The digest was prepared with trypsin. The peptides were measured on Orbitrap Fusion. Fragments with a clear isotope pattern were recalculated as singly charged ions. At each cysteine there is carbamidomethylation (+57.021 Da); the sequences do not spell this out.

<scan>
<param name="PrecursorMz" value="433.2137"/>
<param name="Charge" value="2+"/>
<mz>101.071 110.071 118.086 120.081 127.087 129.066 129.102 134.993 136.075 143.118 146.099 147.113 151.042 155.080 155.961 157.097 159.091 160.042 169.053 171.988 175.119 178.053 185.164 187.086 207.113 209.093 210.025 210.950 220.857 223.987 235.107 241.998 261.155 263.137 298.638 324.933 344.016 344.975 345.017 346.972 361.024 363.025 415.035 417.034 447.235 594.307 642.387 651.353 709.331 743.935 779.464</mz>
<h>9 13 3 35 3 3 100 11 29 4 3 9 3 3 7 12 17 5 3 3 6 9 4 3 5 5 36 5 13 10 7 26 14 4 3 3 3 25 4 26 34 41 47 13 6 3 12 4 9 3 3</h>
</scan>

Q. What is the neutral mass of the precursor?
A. From (m/z − 1.00728) × 2 we get 864.413 Da.

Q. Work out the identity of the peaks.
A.
129.102,a2
120.081,imm F
159.091,imm W
261.155,y2
157.097,b2
709.331,y5
147.113,y1
447.235,y3
594.307,y4

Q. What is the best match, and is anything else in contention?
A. GVDFWNK
Assignment confidence: near certain, 98%
Next best: none

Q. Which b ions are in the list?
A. b2.

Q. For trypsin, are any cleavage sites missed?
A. None.

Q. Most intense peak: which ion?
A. mz=129.102; ion=a2; description=the first 2 residues (GV), charge 1+, minus CO